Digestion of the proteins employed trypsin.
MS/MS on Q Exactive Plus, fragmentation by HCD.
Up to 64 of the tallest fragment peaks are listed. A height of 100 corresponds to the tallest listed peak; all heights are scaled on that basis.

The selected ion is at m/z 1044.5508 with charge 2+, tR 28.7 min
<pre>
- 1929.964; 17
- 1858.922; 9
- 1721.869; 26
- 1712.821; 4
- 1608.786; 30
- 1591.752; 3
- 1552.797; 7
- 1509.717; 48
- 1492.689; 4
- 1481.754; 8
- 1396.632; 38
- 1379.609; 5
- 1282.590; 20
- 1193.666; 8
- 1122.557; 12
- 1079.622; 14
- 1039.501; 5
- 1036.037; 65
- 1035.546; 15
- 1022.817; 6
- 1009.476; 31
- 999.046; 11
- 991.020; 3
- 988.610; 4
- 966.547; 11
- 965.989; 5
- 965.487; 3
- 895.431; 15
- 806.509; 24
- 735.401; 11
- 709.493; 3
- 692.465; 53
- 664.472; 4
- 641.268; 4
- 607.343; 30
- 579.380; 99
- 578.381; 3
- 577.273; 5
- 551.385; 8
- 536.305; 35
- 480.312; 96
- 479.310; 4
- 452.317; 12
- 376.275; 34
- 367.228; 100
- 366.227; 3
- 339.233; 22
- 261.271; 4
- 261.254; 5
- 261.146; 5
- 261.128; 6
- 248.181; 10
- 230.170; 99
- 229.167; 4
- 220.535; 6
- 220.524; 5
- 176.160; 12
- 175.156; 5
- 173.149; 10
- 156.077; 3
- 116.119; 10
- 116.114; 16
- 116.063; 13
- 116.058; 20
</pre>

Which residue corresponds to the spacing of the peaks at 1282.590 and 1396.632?
The spacing comes out at 114.042. That corresponds to asparagine (N), residue mass 114.043.

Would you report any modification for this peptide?
Yes, it has a TMT 6/10/11-plex tag on the N-terminus, carbamidomethylation on C6, carbamidomethylation on C9, carbamidomethylation on C12 and a TMT 6/10/11-plex tag on K13.

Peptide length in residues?
It has 13 residues.

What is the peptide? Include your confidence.
[TMT6plex]-HLVLNC[Carbamidomethyl]INC[Carbamidomethyl]QAC[Carbamidomethyl]K[TMT6plex] (0.99)

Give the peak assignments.
230.170  whole tag
339.233  a1
367.228  b1
376.275  y1
452.317  a2
480.312  b2
536.305  y2
551.385  a3
579.380  b3
607.343  y3
664.472  a4
692.465  b4
735.401  y4
806.509  b5
895.431  y5
966.547  b6
1009.476  y6
1035.546  precursor-H2O²⁺
1036.037  precursor-NH3²⁺
1079.622  b7
1122.557  y7
1193.666  b8
1282.590  y8
1379.609  y9-NH3
1396.632  y9
1481.754  b10
1492.689  y10-NH3
1509.717  y10
1552.797  b11
1591.752  y11-NH3
1608.786  y11
1712.821  b12
1721.869  y12

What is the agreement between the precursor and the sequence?
Calc. m/z 1044.5495, error +1.3 ppm.

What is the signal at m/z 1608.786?
What appears at m/z 1608.786 is y11, namely the last 11 residues (VLNCINCQACK), charge 1+.

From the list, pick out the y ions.
y1, y2, y3, y4, y5, y6, y7, y8, y9, y10, y11 and y12.